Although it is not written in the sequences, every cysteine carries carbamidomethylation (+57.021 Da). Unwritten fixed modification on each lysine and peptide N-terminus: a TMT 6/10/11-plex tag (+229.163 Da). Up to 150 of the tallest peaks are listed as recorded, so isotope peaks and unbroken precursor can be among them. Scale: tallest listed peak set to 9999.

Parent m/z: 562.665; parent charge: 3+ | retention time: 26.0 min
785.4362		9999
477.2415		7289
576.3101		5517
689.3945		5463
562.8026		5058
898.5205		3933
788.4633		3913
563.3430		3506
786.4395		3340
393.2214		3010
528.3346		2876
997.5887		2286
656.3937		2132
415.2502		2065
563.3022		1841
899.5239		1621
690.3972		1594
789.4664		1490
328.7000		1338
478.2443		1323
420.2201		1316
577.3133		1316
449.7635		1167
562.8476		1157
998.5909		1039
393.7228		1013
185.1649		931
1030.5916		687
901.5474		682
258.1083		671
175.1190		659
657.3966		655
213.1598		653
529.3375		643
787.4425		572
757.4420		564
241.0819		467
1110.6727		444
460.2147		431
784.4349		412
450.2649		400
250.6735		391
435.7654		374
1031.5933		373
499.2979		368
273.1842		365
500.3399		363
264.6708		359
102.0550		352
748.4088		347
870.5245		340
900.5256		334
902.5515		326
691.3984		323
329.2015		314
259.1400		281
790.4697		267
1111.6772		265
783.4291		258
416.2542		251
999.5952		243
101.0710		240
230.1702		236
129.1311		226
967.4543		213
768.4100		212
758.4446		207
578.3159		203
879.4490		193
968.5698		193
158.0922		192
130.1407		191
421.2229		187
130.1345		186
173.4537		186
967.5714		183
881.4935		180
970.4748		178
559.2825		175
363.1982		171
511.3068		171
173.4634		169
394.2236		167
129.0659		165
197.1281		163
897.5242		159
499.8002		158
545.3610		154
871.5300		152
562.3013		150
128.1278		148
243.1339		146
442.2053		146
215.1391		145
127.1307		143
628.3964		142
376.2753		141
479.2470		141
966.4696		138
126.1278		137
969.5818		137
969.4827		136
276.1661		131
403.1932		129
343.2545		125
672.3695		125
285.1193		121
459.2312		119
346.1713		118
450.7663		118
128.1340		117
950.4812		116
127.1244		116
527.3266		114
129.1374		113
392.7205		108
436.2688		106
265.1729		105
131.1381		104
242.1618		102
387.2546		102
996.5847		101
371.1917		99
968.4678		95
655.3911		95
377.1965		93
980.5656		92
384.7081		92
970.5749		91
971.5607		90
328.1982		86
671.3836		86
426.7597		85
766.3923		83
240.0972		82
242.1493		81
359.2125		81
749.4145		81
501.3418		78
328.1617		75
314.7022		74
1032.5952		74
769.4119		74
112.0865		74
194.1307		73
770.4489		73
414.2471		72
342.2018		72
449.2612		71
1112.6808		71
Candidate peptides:
* GQIQEIVLVGGSTR, confident, 99%
Chemical formula: C70[13C]4H129N20[15N]O23
Calculated mass: 1684.9675 Da
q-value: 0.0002
Protein match: Heat shock-related 70 kDa protein 2 (HSPA2, P54652)
Protein positions: 332-345
Organism: Homo sapiens
Observed mass: 1684.973 Da
Ion assignments:
Imm-Q: 101.0710
Imm-E: 102.0550
Imm-R-NH3: 112.0865
reporter ion: 126.1278
reporter ion: 127.1244
reporter ion: 127.1307
reporter ion: 128.1278
reporter ion: 128.1340
reporter ion: 129.1311
reporter ion: 129.1374
reporter ion: 130.1345
reporter ion: 130.1407
reporter ion: 131.1381
y1-NH3: 158.0922
y1: 175.1190
internal IV-CO: 185.1649
internal IV: 213.1598
internal EI-CO: 215.1391
tag ion: 230.1702
internal QE-H2O: 240.0972
internal QI: 242.1493
internal EI: 243.1339
internal QE: 258.1083
y2-NH3: 259.1400
y2: 276.1661
internal EIV: 342.2018
y3-NH3: 346.1713
y3: 363.1982
internal IQE: 371.1917
a2: 387.2546
y4-NH3: 403.1932
b2: 415.2502
b2+i: 416.2542
y4: 420.2201
y4+i: 421.2229
y5-H2O: 459.2312
y5-NH3: 460.2147
y5: 477.2415
y5+i: 478.2443
y5+2i: 479.2470
a3: 500.3399
a3+i: 501.3418
b3-NH3: 511.3068
b3: 528.3346
b3+i: 529.3375
y6-NH3: 559.2825
y6: 576.3101
y6+i: 577.3133
y6+2i: 578.3159
a4: 628.3964
b4: 656.3937
b4+i: 657.3966
y7-H2O: 671.3836
y7-NH3: 672.3695
y7: 689.3945
y7+i: 690.3972
y7+2i: 691.3984
a5: 757.4420
a5+i: 758.4446
b5-NH3: 768.4100
b5-NH3+i: 769.4119
y8-H2O: 770.4489
b5: 785.4362
b5+i: 786.4395
b5+2i: 787.4425
y8: 788.4633
y8+i: 789.4664
y8+2i: 790.4697
a6: 870.5245
a6+i: 871.5300
b6-NH3: 881.4935
b6: 898.5205
b6+i: 899.5239
b6+2i: 900.5256
y9: 901.5474
y9+i: 902.5515
b7-NH3: 980.5656
b7: 997.5887
b7+i: 998.5909
b7+2i: 999.5952
y10: 1030.5916
y10+i: 1031.5933
y10+2i: 1032.5952
b8: 1110.6727
b8+i: 1111.6772
b8+2i: 1112.6808
Looks chimeric with: ELFEMAR (2+), giving y3 377.1965, b4 748.4088, y6 766.3923, b5 879.4490, b6 950.4812

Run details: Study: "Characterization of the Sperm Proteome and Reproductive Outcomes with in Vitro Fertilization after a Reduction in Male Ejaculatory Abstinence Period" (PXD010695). Material from Homo sapiens was analysed. Sample conditions: material: sperm from semen; clinical group: normal. The peptides come from proteins digested with trypsin. Spectra from Orbitrap Fusion, fragmentation method HCD.